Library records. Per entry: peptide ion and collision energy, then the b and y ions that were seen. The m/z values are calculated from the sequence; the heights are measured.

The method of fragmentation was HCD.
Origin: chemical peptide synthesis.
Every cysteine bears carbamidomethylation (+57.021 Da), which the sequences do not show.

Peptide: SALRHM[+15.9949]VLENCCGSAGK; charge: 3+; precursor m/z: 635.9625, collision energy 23
* [147.113, 98] = y1
* [204.134, 134] = y2
* [275.171, 93] = y3
* [356.682, 416] = b6 2+
* [370.147, 62] = y7 2+
* [406.216, 1000] = b7 2+
* [419.225, 88] = y5
* [427.168, 90] = y8 2+
* [462.758, 688] = b8 2+
* [527.279, 760] = b9 2+
* [548.232, 123] = y10 2+
* [565.320, 124] = b5
* [579.255, 124] = y6
* [584.301, 296] = b10 2+
* [664.316, 138] = b11 2+
* [671.283, 69] = y12 2+
* [739.286, 227] = y7
* [739.813, 83] = y13 2+
* [772.842, 67] = b13 2+
* [811.424, 148] = b7
* [816.358, 73] = b14 2+
* [817.863, 86] = y14 2+
* [851.877, 163] = b15 2+
* [853.329, 503] = y8
* [874.405, 189] = y15 2+
* [880.387, 131] = b16 2+
* [982.372, 664] = y9
* [1095.456, 304] = y10
* [1194.524, 73] = y11

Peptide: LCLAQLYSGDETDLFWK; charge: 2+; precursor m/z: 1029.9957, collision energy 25
* [147.113, 38] = y1
* [274.122, 358] = b2
* [333.192, 185] = y2
* [387.206, 291] = b3
* [458.243, 242] = b4
* [480.261, 208] = y3
* [586.302, 333] = b5
* [593.345, 89] = y4
* [699.386, 356] = b6
* [708.372, 43] = y5
* [809.419, 34] = y6
* [862.449, 135] = b7
* [893.438, 44] = y15 2+
* [938.462, 28] = y7
* [949.481, 103] = b8
* [973.454, 31] = y16 2+
* [1053.489, 76] = y8
* [1110.510, 352] = y9
* [1197.542, 783] = y10
* [1360.606, 1000] = y11
* [1466.647, 27] = b13
* [1473.690, 506] = y12
* [1601.748, 283] = y13
* [1672.785, 214] = y14
* [1785.869, 98] = y15

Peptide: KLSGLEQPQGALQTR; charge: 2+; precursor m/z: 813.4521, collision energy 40
* [175.119, 220] = y1
* [242.186, 82] = b2
* [276.167, 103] = y2
* [329.218, 49] = b3
* [386.240, 21] = b4
* [404.225, 111] = y3
* [499.324, 47] = b5
* [517.309, 104] = y4
* [588.346, 68] = y5
* [645.368, 222] = y6
* [756.425, 91] = b7
* [773.426, 88] = y7
* [870.479, 1000] = y8
* [998.538, 249] = y9
* [1127.580, 233] = y10
* [1240.664, 60] = y11
* [1297.686, 124] = y12
* [1384.718, 312] = y13
* [1497.802, 96] = y14

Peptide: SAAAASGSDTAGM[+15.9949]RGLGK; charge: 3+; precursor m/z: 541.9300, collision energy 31
* [147.113, 138] = y1
* [159.076, 381] = b2
* [204.134, 169] = y2
* [230.114, 276] = b3
* [301.151, 147] = b4
* [511.258, 77] = y10 2+
* [583.285, 310] = y12 2+
* [626.801, 779] = y13 2+
* [662.320, 1000] = y14 2+
* [697.838, 661] = y15 2+
* [733.357, 565] = y16 2+
* [805.435, 71] = y8

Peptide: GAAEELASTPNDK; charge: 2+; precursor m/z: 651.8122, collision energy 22
* [129.066, 41] = b2
* [147.113, 33] = y1
* [200.103, 108] = b3
* [262.140, 38] = y2
* [329.146, 138] = b4
* [376.183, 18] = y3
* [458.188, 168] = b5
* [473.235, 1000] = y4
* [487.743, 9] = y9 2+
* [552.264, 58] = y10 2+
* [571.272, 349] = b6
* [574.283, 650] = y5
* [587.783, 140] = y11 2+
* [623.302, 8] = y12 2+
* [642.309, 494] = b7
* [661.315, 846] = y6
* [729.341, 338] = b8
* [732.352, 691] = y7
* [830.389, 449] = b9
* [845.436, 326] = y8
* [927.442, 8] = b10
* [974.479, 284] = y9
* [1041.485, 21] = b11
* [1103.521, 101] = y10
* [1156.512, 32] = b12
* [1174.559, 41] = y11

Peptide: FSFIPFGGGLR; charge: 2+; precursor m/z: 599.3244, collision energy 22
* [175.119, 3] = y1
* [235.108, 53] = b2
* [288.203, 1] = y2
* [345.224, 2] = y3
* [352.198, 93] = y7 2+
* [382.176, 278] = b3
* [402.246, 4] = y4
* [408.740, 30] = y8 2+
* [459.267, 14] = y5
* [482.274, 19] = y9 2+
* [495.260, 219] = b4
* [525.790, 3] = y10 2+
* [592.313, 7] = b5
* [606.336, 18] = y6
* [703.389, 1000] = y7
* [739.381, 4] = b6
* [796.403, 1] = b7
* [816.473, 54] = y8
* [853.424, 1] = b8
* [963.541, 46] = y9
* [1023.530, 1] = b10
* [1050.573, 11] = y10